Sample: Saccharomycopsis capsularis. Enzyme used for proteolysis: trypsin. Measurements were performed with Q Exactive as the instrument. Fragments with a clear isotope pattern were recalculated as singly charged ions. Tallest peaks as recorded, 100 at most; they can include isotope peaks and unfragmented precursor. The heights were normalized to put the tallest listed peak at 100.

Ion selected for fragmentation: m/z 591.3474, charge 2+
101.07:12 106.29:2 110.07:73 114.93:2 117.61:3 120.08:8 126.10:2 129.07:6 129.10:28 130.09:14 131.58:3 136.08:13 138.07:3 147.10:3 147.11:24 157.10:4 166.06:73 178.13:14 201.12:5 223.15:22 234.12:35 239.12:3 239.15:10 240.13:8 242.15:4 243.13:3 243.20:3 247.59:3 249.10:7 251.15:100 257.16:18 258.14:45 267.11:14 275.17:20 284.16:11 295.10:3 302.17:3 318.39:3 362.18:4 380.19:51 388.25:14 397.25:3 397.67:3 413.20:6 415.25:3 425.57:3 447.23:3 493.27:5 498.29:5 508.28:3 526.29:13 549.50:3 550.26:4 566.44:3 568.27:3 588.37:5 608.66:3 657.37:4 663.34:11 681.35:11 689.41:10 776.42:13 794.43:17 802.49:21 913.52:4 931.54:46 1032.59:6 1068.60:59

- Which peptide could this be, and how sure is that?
  - IHELTSLIQK (0.99)

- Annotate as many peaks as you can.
  251.15 is b2 | 110.07 is Imm-H | 1068.60 is y9 | 380.19 is b3 | 931.54 is y8 | 258.14 is y2-17 | 129.10 is y1-18 | 147.11 is y1 | 223.15 is a2 | 802.49 is y7 | 275.17 is y2 | 257.16 is y2-18 | 794.43 is b7 | 130.09 is y1-17 | 267.11 is HE internal | 388.25 is y3 | 526.29 is y9-17^2 | 101.07 is Imm-Q | 681.35 is b6 | 284.16 is LTS-18 internal | 663.34 is b6-18 | 689.41 is y6 | 249.10 is HE-18 internal | 588.37 is y5 | 201.12 is SL internal | 493.27 is b4 | 242.15 is IQ internal | 362.18 is b3-18 | 913.52 is y8-18 | 302.17 is LTS internal | 415.25 is LTSL internal | 239.12 is HE-28 internal | 243.13 is EL internal

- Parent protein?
  Small ribosomal subunit protein uS3 (DASC09_042380, A0AAV5QRY9, Saccharomycopsis crataegensis), residues 66 to 75.